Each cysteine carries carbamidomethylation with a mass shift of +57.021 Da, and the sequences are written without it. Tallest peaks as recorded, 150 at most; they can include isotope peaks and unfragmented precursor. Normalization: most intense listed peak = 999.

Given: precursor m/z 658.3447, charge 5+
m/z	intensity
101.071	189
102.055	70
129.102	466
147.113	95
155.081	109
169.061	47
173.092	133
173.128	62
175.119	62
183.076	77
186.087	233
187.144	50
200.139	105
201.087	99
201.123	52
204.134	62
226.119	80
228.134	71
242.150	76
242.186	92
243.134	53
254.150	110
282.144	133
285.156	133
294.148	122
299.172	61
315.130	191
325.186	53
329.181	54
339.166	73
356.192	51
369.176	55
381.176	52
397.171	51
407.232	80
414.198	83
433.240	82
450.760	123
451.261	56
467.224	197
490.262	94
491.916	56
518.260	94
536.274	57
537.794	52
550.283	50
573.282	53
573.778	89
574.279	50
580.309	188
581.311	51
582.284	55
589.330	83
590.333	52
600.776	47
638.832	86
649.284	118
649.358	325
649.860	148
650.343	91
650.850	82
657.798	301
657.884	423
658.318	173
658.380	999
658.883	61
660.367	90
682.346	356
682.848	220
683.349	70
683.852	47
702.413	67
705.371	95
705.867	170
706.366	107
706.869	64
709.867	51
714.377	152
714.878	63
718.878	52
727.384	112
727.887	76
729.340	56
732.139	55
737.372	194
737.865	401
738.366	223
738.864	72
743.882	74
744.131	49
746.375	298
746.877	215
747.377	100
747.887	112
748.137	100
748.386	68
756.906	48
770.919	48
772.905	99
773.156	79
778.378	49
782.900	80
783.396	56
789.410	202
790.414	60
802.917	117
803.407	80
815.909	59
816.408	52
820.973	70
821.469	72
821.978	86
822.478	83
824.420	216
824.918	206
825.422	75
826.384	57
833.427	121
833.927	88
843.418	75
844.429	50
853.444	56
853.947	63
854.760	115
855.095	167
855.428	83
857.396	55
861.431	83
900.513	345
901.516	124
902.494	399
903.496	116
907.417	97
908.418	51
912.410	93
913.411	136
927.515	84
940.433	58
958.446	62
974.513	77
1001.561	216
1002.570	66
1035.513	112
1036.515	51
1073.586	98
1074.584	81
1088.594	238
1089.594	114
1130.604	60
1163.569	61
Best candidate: EAVGQLKPTGKEDTQTLQSLQKENQELM[+15.9949]K (confidence 99%)
Mods: oxidation on M28
Chemical formula: C138H235N39O51S
Calculated monoisotopic mass: 3286.6715 Da
Precursor error: +4.7 ppm
Backbone bonds with an ion: 15 of 28
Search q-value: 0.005
Protein match: Nestin (NES, P48681)
Protein positions: 609-637
Species: Homo sapiens
Measured neutral mass: 3286.687 Da
Order not shown by the fragments: E1-A2, V3-K7, P8-Q15, N24-Q25
Fragment ions:
147.113: y(1) +K
294.148: y(2) +M[+15.9949]
407.232: y(3) +L
536.274: y(4) +E
778.378: y(6) +NQ
907.417: y(7) +E
1035.513: y(8) +K
518.260: y(8)^2
1163.569: y(9) +Q
582.284: y(9)^2
638.832: y(10)^2 +L
682.346: y(11)^2 +S
746.375: y(12)^2 +Q
802.917: y(13)^2 +L
853.444: y(14)^2 +T
854.760: y(22)^3
201.087: b(2) +EA
129.102: y(1)-H2O
714.377: y(6)-CH4SO
381.176: y(6)-NH3^2
843.418: y(7)-CH4SO
573.282: y(9)-H2O^2
573.778: y(9)-NH3^2
650.343: y(11)-CH4SO^2
737.372: y(12)-H2O^2
737.865: y(12)-NH3^2
770.919: y(13)-CH4SO^2
183.076: b(2)-H2O
282.144: b(3)-H2O
339.166: b(4)-H2O
467.224: b(5)-H2O
580.309: b(6)-H2O
718.878: b(14)-H2O^2
782.900: b(15)-H2O^2
833.427: b(16)-H2O^2
102.055: a(1)
173.092: a(2)
228.134: int AVG
285.156: int VGQ
299.172: int GQL
329.181: int LQS
356.192: int AVGQ
101.071: imm Q
574.279: y(9)-NH3^2 13C
581.311: b(6)-H2O 13C
650.850: y(11)-CH4SO^2 13C
682.848: y(11)^2 13C
683.349: y(11)^2 13C2
683.852: y(11)^2 13C3
738.366: y(12)-NH3^2 13C
738.864: y(12)-NH3^2 13C2
746.877: y(12)^2 13C
747.377: y(12)^2 13C2
783.396: b(15)-H2O^2 13C
833.927: b(16)-H2O^2 13C
844.429: y(7)-CH4SO 13C
853.947: y(14)^2 13C
855.095: y(22)^3 13C
855.428: y(22)^3 13C2
908.418: y(7) 13C
1036.515: y(8) 13C

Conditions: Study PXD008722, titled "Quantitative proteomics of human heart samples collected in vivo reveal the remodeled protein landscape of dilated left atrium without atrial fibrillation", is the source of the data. Sample source (organism): Homo sapiens. Sample conditions: material: right atrium biopsy; clinical group: mitral valve regurgitation; fraction: 8. Digestion protease: trypsin. Mass spectrometer: Q Exactive. Fragmentation method: HCD.